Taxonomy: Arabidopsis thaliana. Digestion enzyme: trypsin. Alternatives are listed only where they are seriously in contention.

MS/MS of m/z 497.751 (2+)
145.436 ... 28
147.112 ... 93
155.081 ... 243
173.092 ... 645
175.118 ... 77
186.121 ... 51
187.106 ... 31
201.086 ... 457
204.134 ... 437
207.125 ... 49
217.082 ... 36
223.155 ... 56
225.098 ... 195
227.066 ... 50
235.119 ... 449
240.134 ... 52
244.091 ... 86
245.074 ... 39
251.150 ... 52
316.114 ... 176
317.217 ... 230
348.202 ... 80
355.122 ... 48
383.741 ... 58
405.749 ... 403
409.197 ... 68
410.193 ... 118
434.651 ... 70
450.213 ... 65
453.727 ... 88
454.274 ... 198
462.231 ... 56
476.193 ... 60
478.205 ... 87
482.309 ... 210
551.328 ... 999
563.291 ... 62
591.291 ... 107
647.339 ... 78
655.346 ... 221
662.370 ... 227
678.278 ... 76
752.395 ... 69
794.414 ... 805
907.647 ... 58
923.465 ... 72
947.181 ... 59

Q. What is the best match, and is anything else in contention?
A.
- AEDQPHIGK - confident, 99%

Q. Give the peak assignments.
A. 147.112 is y1, 204.134 is y2, 317.217 is y3, 454.274 is y4, 551.328 is y5, 794.414 is y7, 462.231 is y8 2+, 201.086 is b2, 316.114 is b3, 678.278 is b6, 186.121 is y2-H2O, 187.106 is y2-NH3, 173.092 is a2, 207.125 is int. PH-CO, 217.082 is int. ED-CO, 223.155 is int. HI-CO, 227.066 is int. ED-H2O, 235.119 is int. PH, 244.091 is int. DQ, 245.074 is int. ED, 251.150 is int. HI, 348.202 is int. PHI, 478.205 is int. DQPH

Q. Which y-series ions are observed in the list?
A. y1, y2, y3, y4, y5, y7 and y8.

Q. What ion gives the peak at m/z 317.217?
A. m/z 317.217 is assigned as y3, that is, the last 3 residues (IGK), charge 1+.

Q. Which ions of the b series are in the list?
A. b2, b3 and b6.